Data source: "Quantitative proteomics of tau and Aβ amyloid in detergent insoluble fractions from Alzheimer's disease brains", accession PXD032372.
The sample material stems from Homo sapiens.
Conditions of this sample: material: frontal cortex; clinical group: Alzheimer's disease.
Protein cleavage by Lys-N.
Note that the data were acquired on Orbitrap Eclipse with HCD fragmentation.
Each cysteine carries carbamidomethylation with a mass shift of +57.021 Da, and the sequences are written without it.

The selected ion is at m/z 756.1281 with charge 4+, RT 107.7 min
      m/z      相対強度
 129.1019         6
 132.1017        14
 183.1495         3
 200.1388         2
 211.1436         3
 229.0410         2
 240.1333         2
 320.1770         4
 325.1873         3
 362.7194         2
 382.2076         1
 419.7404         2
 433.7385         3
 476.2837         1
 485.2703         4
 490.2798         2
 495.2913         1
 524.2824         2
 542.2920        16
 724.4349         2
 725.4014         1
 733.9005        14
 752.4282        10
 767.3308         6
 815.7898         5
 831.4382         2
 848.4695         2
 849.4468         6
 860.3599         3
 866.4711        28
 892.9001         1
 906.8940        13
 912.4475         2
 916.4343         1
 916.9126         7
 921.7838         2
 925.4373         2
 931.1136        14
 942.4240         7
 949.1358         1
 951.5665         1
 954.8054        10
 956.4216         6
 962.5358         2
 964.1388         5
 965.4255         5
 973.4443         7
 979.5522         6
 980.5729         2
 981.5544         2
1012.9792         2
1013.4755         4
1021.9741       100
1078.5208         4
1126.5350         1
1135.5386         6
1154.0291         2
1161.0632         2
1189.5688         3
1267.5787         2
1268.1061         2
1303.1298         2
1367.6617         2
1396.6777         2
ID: KENLGPRM(ox)DPPLGEPEGSLGWVLPNTAM
Conf.: possible, 55%
Could also be: anything else (possible, 45%)
What each peak is: b4 485.2703, b5 542.2920, b6^2 320.1770, b2-H2O 240.1333, b5-H2O 524.2824